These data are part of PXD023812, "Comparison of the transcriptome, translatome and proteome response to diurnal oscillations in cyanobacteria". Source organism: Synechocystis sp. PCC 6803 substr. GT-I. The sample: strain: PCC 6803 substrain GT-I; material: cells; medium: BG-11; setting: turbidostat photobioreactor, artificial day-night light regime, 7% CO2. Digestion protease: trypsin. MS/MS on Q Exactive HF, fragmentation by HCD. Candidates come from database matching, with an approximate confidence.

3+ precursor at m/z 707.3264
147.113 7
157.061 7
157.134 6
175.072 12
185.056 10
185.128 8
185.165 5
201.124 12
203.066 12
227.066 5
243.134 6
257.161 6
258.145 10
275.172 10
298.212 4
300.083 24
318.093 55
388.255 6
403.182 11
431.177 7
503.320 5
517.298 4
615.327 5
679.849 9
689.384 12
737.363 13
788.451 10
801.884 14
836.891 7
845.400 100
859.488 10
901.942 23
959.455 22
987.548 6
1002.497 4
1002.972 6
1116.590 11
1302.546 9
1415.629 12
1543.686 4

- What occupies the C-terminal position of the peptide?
  That is lysine (K).

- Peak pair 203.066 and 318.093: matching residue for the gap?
  Taking the difference yields 115.027, in agreement with aspartate (D), residue mass 115.027.

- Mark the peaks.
  y1+ 147.113 | a2+ 175.072 | b2-H2O+ 185.056 | int. IS 201.124 | b2+ 203.066 | int. EI 243.134 | y2-H2O+ 257.161 | y2-NH3+ 258.145 | y2+ 275.172 | b3-H2O+ 300.083 | b3+ 318.093 | y3+ 388.255 | a4+ 403.182 | b4+ 431.177 | y4+ 517.298 | y10++ 615.327 | y11++ 679.849 | y12++ 737.363 | y13++ 801.884 | y14-NH3++ 836.891 | y14++ 845.400 | y15++ 901.942 | y16++ 959.455 | y17++ 1002.972

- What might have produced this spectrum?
  1. N(+0.98)SDISEDEARDLQEEIQK	0.99

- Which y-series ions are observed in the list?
  y1, y2, y3, y4, y10, y11, y12, y13, y14, y15, y16 and y17.

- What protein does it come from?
  Ribosome-recycling factor (frr, P74456), residues 142 to 159.